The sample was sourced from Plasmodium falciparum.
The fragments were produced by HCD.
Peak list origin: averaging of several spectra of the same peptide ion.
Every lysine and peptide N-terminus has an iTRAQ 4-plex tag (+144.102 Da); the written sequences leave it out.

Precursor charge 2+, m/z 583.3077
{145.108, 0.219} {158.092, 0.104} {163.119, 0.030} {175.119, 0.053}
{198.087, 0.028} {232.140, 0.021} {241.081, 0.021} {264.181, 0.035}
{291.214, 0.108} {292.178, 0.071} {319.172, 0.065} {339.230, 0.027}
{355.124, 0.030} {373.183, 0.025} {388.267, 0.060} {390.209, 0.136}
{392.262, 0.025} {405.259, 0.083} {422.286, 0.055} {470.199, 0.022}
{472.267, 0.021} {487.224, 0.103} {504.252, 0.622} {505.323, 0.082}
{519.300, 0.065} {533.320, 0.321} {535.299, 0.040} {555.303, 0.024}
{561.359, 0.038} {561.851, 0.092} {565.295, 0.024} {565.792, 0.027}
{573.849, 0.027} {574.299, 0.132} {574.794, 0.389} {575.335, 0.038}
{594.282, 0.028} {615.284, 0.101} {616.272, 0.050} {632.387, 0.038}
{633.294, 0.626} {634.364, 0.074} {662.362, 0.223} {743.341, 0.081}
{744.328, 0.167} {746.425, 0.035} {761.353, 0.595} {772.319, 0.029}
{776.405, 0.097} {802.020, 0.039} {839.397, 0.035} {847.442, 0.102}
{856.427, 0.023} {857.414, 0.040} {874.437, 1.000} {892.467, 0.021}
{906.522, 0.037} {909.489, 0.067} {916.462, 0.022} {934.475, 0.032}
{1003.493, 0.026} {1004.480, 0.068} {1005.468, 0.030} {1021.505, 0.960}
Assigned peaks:
175.119: y1 +R
232.140: y2 +G
319.172: y3 +S
390.209: y4 +A
504.252: y5 +N
633.294: y6 +E
761.353: y7 +Q
874.437: y8 +L
292.178: b1 +F
405.259: b2 +L
533.320: b3 +Q
662.362: b4 +E
776.405: b5 +N
847.442: b6 +A
934.475: b7 +S
158.092: y1-NH3
373.183: y4-NH3
487.224: y5-NH3
615.284: y6-H2O
616.272: y6-NH3
743.341: y7-H2O
744.328: y7-NH3
856.427: y8-H2O
857.414: y8-NH3
916.462: b7-H2O
264.181: a1
505.323: a3
634.364: a4
574.299: precursor-H2O(2+)
574.794: precursor-NH3(2+)
145.108: cleaved tag
Best hit: FLQENASGR, probability 99%
Molecular formula: C47[13C]3H80N15[15N]O16 | Matched intensity: 72% | Stretches of unproven order: none